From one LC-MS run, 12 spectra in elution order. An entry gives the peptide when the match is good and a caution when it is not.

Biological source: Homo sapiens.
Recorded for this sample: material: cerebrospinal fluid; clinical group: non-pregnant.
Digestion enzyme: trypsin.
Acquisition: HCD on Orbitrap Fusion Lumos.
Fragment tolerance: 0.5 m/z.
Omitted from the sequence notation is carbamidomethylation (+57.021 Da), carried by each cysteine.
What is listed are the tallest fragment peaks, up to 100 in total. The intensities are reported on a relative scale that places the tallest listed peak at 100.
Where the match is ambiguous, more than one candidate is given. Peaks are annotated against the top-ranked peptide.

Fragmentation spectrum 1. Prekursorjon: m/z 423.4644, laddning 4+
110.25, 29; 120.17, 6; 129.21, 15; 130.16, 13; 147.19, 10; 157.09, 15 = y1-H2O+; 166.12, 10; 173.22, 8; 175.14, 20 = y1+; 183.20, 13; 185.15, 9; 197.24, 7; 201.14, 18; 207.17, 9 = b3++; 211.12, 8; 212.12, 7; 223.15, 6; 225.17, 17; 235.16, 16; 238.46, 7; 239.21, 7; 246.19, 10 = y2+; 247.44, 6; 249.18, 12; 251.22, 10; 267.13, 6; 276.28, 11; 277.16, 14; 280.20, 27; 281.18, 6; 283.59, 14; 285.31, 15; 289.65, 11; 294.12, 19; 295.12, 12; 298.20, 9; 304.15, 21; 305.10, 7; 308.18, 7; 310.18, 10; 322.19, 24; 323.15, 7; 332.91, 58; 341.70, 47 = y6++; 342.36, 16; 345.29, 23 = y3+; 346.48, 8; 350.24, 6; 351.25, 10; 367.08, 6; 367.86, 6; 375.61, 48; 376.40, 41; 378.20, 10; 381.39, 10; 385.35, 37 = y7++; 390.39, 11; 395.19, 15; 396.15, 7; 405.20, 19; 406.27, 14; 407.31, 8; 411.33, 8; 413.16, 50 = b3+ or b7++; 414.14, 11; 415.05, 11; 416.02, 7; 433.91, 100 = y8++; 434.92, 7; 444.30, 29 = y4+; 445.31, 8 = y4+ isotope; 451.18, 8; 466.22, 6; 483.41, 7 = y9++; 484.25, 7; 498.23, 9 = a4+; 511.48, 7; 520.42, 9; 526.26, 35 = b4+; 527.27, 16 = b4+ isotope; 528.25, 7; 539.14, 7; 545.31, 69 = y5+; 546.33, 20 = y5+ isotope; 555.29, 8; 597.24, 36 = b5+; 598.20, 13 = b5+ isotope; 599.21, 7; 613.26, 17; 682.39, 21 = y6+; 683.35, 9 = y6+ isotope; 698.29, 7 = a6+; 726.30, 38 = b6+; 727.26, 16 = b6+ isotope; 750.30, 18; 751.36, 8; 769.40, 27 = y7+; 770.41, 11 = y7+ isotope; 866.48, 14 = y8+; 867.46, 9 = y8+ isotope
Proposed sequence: DCHLAQ[+0.9840]VPSHTVVAR
Match probability: 0.90
Elemental formula: C71H115N23O23S | Monoisotopic mass: 1689.8257 Da | Taxon: Homo sapiens

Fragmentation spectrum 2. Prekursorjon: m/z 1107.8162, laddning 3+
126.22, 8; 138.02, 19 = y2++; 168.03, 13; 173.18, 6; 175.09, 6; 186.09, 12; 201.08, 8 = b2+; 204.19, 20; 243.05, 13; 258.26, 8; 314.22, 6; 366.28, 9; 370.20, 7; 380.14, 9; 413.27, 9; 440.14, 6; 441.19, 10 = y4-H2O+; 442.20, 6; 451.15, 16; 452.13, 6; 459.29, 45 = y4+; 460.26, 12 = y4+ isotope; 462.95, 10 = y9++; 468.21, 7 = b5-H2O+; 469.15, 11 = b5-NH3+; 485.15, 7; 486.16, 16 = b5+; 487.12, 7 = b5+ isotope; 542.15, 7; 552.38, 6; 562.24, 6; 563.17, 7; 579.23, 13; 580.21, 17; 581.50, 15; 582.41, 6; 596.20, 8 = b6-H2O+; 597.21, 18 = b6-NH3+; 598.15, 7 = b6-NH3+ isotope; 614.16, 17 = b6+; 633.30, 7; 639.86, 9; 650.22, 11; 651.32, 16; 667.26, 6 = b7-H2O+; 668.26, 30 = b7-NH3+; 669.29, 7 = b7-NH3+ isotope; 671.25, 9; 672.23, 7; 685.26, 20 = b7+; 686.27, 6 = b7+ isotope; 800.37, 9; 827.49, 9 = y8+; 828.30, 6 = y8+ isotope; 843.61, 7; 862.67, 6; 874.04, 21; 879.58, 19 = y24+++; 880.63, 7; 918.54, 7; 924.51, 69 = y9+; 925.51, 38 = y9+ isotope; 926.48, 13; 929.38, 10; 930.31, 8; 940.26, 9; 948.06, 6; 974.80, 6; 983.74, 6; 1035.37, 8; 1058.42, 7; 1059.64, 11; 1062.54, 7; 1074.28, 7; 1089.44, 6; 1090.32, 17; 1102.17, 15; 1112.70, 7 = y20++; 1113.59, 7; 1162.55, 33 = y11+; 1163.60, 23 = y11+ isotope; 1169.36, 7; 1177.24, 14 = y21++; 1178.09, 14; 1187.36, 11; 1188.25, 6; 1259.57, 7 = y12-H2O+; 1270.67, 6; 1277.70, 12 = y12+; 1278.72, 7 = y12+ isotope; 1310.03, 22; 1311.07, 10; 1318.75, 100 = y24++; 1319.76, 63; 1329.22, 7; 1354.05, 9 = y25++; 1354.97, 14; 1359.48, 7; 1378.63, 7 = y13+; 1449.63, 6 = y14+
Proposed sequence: AEGNNQAPGEEEEEEEEATN[+0.9840]THPPASLPSQK at M+1
Match probability: 0.85
Elemental formula: C135H206N38O60 | Monoisotopic mass: 3319.4236 Da | Taxon: Homo sapiens

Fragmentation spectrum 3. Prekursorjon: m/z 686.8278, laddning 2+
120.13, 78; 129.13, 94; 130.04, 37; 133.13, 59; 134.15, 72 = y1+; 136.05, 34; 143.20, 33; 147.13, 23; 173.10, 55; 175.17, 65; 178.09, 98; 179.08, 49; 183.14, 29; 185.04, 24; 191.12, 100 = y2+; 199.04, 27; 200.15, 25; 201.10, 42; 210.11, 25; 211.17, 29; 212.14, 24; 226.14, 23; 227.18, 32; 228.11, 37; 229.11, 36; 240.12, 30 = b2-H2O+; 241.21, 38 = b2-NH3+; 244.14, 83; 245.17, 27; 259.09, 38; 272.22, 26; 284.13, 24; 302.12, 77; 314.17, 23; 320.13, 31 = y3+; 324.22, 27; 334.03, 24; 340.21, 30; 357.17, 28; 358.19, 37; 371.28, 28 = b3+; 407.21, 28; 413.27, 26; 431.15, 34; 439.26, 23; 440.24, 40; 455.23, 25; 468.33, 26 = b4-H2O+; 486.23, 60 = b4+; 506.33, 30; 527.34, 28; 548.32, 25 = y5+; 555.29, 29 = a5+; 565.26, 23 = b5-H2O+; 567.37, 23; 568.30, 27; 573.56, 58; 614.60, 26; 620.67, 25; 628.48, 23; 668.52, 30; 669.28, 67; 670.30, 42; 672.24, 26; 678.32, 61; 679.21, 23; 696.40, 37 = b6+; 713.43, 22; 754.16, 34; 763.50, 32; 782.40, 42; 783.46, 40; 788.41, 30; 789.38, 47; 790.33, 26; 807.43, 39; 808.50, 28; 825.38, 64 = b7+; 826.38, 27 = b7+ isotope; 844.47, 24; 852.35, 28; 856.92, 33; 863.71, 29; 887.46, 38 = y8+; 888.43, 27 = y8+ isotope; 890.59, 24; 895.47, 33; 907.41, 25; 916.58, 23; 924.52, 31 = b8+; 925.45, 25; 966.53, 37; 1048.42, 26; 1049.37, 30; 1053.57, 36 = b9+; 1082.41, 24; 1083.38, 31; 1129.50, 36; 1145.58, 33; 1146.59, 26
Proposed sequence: EKIDPLEVEEGD
Match probability: 0.99
Elemental formula: C58H93N13O25 | Monoisotopic mass: 1371.6406 Da | Taxon: Homo sapiens | Termini: one end was not made by the enzyme

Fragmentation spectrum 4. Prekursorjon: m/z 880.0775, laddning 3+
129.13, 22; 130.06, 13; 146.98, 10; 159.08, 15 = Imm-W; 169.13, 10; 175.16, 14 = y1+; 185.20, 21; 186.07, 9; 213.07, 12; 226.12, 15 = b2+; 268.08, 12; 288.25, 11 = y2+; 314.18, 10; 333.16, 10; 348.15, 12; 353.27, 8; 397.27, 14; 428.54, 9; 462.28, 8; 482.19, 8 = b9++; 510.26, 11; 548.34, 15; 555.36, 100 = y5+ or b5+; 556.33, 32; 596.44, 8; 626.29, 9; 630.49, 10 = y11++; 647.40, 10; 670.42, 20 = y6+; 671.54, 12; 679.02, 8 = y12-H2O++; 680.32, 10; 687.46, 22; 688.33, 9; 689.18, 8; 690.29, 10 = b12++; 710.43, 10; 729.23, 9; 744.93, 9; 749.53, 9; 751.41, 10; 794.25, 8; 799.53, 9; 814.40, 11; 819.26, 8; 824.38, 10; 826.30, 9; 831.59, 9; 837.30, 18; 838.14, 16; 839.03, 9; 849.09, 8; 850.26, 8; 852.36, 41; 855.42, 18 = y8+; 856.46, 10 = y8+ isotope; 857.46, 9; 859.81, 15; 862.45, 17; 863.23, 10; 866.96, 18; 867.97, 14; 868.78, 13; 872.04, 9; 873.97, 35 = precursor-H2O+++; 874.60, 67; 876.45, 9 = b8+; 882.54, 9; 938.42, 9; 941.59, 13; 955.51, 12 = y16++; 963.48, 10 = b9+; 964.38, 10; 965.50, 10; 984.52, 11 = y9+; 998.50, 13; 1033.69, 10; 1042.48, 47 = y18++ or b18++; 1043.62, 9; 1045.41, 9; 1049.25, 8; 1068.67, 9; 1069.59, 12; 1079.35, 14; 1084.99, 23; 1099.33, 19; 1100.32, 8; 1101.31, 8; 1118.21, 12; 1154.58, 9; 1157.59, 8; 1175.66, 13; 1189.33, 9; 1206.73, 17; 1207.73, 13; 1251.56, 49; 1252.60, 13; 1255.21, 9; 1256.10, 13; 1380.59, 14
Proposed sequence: KPSQ[+0.9840]LSSFSWDN[+0.9840]CDEGKDPAVIR
Match probability: 0.60
Other candidates: KPSQ[+0.9840]LSSFSWDNCDEGKDPAVIR at M+1, probability 0.20; KPSQLSSFSWDN[+0.9840]CDEGKDPAVIR at M+1, probability 0.10
A deamidated peptide is hard to tell from a heavier isotope of the unmodified one.
Taxon: Homo sapiens

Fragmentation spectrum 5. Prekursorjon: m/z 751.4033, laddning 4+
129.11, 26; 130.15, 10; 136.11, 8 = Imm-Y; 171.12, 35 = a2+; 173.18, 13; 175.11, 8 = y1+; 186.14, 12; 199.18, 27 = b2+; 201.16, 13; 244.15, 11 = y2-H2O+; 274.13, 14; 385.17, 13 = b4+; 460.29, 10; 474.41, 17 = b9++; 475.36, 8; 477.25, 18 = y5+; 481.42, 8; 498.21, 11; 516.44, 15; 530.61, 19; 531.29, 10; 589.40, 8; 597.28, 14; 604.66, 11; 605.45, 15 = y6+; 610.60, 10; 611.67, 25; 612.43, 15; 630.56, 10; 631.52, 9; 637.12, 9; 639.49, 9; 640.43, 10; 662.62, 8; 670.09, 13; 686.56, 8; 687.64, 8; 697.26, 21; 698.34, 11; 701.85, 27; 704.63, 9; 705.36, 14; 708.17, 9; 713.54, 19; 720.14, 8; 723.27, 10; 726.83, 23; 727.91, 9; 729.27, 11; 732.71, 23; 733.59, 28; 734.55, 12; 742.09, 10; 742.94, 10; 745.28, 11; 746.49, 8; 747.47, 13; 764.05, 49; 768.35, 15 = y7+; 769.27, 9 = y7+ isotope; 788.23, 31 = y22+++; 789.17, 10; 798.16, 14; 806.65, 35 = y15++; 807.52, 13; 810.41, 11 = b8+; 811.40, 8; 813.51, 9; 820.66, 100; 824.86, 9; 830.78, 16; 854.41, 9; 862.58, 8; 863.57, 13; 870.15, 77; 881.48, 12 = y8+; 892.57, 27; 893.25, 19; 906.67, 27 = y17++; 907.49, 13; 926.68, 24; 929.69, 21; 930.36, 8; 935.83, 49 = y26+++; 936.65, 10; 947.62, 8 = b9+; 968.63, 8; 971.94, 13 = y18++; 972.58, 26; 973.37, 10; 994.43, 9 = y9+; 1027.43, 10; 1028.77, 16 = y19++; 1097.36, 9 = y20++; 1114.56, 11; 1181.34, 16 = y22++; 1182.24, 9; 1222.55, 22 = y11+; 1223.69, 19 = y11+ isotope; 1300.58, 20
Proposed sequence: VVQ[+0.9840]GKEPAHLMSLFGGKPMIIYKGGTSR
Match probability: 0.90
Elemental formula: C135H220N36O37S2 | Monoisotopic mass: 3001.5882 Da | Taxon: Homo sapiens

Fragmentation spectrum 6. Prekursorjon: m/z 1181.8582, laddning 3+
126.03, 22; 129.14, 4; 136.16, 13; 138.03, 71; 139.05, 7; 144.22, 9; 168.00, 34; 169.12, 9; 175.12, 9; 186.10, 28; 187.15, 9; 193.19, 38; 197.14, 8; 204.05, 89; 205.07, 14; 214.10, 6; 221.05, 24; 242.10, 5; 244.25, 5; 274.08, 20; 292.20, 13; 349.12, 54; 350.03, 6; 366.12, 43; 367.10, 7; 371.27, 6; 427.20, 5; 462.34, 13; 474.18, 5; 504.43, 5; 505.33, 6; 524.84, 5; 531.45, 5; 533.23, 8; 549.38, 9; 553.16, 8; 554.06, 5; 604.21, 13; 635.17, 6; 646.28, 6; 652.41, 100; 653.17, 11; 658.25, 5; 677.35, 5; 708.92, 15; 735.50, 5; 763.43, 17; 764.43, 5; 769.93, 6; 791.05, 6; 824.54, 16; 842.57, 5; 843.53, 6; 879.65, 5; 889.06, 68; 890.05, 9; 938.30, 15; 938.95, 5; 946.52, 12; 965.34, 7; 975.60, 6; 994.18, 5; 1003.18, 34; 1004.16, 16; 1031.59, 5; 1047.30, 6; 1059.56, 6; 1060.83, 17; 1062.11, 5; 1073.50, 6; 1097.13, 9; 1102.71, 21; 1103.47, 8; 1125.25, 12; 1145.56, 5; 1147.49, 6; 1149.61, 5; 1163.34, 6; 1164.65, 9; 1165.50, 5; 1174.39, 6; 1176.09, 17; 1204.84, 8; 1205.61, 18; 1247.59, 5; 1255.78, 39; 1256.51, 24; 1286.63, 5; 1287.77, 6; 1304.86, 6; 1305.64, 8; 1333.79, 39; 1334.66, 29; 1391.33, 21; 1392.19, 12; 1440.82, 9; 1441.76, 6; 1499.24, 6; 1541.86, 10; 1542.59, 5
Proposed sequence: none found

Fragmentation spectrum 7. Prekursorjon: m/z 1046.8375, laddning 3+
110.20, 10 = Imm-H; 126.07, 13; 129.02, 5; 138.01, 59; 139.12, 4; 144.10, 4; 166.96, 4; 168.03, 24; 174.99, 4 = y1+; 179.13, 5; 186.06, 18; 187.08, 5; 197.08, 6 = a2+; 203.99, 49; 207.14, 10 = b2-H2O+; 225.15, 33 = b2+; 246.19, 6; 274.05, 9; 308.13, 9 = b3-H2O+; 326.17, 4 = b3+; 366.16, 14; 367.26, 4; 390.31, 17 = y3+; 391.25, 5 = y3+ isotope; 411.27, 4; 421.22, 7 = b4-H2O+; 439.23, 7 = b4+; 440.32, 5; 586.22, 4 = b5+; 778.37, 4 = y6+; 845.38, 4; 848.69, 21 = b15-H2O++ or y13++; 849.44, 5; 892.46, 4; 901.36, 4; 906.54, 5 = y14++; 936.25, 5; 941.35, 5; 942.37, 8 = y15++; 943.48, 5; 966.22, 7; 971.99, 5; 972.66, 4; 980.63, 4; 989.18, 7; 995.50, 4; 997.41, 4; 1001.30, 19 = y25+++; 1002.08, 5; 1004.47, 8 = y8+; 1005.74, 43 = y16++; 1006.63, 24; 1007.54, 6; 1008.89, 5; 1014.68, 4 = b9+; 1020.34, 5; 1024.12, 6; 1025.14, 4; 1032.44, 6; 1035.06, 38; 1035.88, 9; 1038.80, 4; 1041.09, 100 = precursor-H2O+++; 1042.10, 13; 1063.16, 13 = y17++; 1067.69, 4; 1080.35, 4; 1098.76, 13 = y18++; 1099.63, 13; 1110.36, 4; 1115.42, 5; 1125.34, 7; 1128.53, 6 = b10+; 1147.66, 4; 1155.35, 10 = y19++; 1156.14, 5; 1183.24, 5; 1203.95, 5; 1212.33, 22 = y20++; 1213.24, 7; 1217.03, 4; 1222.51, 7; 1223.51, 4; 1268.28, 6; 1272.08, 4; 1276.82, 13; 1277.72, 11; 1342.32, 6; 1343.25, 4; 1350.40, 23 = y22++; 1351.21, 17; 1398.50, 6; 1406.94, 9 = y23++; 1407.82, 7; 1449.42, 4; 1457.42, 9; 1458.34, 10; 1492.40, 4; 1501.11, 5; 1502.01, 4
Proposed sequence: HSTIFEN[+0.9840]LANKADRDQ[+0.9840]YELLCLDNTR
Match probability: 0.35
Other candidates: HSTIFENLAN[+0.9840]KADRDQ[+0.9840]YELLCLDNTR, probability 0.30; HSTIFEN[+0.9840]LANKADRDQYELLCLDNTR at M+1, probability 0.15
Taxon: Homo sapiens

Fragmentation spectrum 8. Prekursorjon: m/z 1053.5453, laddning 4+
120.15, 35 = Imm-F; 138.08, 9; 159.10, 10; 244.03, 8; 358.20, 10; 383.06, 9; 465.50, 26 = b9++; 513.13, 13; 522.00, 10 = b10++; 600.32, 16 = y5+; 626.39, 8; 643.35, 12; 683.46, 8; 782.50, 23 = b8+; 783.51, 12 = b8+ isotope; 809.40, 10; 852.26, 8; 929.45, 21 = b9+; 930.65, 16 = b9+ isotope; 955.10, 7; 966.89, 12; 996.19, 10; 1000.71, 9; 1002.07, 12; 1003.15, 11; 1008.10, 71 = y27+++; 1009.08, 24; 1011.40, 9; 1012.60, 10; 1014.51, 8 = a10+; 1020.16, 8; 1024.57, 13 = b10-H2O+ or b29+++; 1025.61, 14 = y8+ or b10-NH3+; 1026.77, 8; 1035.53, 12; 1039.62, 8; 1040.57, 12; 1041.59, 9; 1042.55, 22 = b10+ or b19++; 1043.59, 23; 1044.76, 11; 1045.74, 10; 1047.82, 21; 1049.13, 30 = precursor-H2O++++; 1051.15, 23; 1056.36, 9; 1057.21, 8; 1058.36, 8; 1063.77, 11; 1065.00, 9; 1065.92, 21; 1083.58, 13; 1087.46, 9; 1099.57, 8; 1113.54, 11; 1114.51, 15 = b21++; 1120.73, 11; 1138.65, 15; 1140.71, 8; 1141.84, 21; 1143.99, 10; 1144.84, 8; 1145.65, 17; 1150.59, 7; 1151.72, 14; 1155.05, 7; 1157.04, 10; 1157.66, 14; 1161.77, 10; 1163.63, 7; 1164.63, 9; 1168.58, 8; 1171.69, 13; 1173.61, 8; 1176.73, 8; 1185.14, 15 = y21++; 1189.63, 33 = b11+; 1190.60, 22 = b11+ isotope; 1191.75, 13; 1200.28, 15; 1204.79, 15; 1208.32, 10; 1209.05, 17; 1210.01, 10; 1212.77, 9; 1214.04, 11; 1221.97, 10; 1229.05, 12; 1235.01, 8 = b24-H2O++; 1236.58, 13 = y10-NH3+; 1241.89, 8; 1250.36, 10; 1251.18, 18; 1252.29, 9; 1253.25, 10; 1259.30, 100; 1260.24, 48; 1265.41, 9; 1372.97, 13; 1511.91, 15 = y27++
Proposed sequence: RTVAAPSVFIFPPSDEQLKSGTASVVCLLN[+0.9840]N[+0.9840]FYPREAK
Match probability: 0.50
Other candidates: RTVAAPSVFIFPPSDEQLKSGTASVVCLLN[+0.9840]NFYPREAK at M+1, probability 0.25; RTVAAPSVFIFPPSDEQ[+0.9840]LKSGTASVVCLLN[+0.9840]NFYPREAK, probability 0.05

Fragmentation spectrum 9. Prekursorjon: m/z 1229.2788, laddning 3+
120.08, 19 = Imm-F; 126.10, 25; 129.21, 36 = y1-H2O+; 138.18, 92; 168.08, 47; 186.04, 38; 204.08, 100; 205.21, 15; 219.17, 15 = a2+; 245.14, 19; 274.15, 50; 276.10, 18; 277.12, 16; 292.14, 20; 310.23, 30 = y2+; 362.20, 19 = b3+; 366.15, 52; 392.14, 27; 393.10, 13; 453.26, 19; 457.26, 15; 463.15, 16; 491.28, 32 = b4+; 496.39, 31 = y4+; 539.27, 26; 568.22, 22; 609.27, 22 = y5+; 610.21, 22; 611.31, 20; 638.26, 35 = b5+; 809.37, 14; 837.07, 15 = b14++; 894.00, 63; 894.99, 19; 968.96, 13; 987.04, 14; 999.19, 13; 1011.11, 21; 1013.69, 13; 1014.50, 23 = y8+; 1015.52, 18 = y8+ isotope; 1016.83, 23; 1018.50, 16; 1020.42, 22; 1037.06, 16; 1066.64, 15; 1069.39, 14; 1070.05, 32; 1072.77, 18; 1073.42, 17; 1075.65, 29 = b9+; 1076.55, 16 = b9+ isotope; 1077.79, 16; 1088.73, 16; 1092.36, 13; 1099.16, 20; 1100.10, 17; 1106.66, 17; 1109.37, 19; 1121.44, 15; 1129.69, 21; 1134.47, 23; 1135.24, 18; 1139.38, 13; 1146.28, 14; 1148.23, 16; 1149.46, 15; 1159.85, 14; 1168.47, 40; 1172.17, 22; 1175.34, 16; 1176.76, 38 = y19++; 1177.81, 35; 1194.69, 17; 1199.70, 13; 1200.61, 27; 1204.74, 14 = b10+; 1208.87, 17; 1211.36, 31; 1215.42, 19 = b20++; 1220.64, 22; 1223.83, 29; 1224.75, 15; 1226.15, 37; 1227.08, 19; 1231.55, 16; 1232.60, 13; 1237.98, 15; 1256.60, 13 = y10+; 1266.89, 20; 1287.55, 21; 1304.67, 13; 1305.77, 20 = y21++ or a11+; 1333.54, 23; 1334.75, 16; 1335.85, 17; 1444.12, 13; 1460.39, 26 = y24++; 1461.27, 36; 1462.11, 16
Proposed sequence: VFDEFKPLVEEPQNLIKQNCELFEQ[+0.9840]LGEYK at M+1
Match probability: 0.85
Elemental formula: C168H254N38O53S | Monoisotopic mass: 3683.8069 Da | Taxon: Homo sapiens

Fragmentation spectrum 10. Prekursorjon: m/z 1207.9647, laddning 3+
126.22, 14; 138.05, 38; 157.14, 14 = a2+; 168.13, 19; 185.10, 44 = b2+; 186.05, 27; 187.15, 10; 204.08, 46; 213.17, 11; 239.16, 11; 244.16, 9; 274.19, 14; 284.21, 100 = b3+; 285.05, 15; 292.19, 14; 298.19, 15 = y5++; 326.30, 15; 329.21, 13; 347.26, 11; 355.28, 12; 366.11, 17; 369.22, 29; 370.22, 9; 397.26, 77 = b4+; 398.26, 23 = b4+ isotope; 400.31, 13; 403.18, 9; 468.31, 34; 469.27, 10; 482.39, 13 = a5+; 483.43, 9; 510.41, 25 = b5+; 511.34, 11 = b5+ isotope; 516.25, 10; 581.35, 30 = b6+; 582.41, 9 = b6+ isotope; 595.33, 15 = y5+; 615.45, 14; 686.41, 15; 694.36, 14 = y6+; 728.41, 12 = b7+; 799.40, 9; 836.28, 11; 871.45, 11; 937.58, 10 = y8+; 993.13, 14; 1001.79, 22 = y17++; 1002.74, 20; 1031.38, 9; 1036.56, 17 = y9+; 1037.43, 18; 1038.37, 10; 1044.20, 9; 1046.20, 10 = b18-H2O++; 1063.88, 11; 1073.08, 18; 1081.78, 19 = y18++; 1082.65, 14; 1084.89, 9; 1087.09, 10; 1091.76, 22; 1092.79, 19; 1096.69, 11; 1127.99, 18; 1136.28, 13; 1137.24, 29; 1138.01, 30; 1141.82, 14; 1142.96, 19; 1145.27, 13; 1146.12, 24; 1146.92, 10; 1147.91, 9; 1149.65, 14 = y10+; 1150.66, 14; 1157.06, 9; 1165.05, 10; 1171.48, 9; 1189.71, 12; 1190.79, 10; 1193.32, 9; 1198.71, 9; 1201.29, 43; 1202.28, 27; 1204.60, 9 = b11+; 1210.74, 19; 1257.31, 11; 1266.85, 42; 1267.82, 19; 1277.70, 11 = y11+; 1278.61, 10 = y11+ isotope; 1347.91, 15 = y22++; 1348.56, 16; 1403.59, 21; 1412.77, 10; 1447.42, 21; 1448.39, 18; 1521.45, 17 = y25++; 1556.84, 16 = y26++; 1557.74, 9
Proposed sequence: ALVLIAFAQ[+0.9840]YLQQCPFEDHVKLVNEVTEFAK
Match probability: 0.60
Other candidates: ALVLIAFAQYLQQ[+0.9840]CPFEDHVKLVNEVTEFAK, probability 0.15; ALVLIAFAQYLQ[+0.9840]QCPFEDHVKLVNEVTEFAK, probability 0.10; ALVLIAFAQYLQQCPFEDHVKLVNEVTEFAK at M+1, probability 0.05
Taxon: Homo sapiens

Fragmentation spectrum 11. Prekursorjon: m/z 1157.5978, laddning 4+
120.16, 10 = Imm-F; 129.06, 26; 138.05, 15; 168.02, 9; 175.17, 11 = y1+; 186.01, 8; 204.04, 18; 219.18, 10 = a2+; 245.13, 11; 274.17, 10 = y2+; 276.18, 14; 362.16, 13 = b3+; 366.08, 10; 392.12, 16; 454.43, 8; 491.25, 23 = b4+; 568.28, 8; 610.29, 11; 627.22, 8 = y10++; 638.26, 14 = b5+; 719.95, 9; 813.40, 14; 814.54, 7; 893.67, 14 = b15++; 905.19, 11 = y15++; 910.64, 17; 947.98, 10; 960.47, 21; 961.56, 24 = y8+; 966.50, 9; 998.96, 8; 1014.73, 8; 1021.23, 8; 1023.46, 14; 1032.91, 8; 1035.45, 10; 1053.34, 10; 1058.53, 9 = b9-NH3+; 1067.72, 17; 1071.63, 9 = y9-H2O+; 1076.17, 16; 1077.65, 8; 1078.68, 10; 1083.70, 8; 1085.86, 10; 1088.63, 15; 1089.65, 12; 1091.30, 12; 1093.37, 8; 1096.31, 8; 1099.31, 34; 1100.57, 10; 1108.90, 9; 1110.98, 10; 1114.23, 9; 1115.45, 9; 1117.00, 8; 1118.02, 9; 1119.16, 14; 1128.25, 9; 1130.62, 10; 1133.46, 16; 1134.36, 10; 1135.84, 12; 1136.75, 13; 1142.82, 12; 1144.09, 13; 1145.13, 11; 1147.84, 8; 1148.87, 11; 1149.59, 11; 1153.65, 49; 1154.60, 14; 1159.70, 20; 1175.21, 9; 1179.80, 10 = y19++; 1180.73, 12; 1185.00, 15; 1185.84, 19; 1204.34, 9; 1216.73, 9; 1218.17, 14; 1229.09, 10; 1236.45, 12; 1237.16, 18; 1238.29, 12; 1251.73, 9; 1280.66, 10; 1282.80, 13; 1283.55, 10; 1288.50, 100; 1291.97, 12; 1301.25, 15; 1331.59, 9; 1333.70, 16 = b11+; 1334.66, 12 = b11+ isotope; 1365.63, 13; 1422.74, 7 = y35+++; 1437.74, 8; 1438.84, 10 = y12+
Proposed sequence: VFDEFKPLVEEPQNLIKQNCELFEQLGEYKFQ[+0.9840]NALLVR at M+1
Match probability: 0.20
Other candidates: VFDEFKPLVEEPQNLIKQN[+0.9840]CELFEQLGEYKFQNALLVR at M+1, probability 0.15; VFDEFKPLVEEPQNLIKQN[+0.9840]CELFEQLGEYKFQ[+0.9840]NALLVR, probability 0.05; VFDEFKPLVEEPQNLIKQ[+0.9840]NCELFEQLGEYKFQ[+0.9840]NALLVR, probability 0.05

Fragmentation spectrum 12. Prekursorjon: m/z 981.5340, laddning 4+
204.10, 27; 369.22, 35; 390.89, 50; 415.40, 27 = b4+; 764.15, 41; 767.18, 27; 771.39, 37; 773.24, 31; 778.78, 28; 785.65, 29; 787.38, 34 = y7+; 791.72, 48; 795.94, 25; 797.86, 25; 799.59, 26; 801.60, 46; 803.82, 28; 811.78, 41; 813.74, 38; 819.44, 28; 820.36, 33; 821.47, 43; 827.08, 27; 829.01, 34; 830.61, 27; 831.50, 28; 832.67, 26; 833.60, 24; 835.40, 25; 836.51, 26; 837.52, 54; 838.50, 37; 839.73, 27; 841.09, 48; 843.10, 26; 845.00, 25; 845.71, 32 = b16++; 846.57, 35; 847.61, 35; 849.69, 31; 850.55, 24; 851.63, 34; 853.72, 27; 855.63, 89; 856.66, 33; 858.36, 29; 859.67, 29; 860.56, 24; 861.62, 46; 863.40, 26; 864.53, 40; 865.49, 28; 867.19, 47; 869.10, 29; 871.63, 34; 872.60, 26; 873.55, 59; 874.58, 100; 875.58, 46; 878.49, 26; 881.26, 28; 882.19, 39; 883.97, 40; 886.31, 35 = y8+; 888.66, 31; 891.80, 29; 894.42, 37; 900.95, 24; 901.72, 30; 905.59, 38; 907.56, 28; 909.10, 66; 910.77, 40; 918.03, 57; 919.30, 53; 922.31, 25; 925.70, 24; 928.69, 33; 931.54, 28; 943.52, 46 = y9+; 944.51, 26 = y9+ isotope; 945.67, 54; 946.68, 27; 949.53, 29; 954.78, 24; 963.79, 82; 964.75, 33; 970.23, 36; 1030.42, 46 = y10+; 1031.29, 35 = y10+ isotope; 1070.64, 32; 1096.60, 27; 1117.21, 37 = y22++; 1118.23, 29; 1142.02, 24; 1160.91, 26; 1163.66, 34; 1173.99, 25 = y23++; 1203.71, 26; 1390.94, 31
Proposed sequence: LSITGTYDLKSVLGQLGITKVFSNGADLSGVTEEAPLK at M+1
Match probability: 0.70
Other candidates: LSITGTYDLKSVLGQLGITKVFSN[+0.9840]GADLSGVTEEAPLK, probability 0.10
A deamidated peptide is hard to tell from a heavier isotope of the unmodified one.